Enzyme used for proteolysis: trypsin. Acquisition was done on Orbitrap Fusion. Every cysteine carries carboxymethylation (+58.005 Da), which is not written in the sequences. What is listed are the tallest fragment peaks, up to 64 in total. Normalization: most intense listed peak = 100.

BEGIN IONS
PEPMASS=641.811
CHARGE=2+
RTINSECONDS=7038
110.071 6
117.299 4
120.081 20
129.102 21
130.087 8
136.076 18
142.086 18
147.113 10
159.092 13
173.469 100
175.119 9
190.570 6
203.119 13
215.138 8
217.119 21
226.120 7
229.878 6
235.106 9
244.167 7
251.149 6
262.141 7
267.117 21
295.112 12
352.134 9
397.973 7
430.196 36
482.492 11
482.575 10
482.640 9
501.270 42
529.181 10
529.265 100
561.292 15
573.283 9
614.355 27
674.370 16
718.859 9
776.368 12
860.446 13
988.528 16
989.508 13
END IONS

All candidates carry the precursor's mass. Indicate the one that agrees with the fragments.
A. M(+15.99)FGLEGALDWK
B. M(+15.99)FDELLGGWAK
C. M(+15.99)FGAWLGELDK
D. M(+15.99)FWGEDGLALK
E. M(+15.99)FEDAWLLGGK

(C)
b and y ions matched: 5 for A, 3 for B, 8 for C, 3 for D and 4 for E.

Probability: 0.99
Peaks accounted for: 267.117 -> a2, 129.102 -> y1-H2O, 120.081 -> immonium F, 988.528 -> y9, 674.370 -> y6, 561.292 -> y5, 860.446 -> y7, 159.092 -> immonium W, 295.112 -> b2, 147.113 -> y1, 352.134 -> b3, 130.087 -> y1-NH3, 262.141 -> y2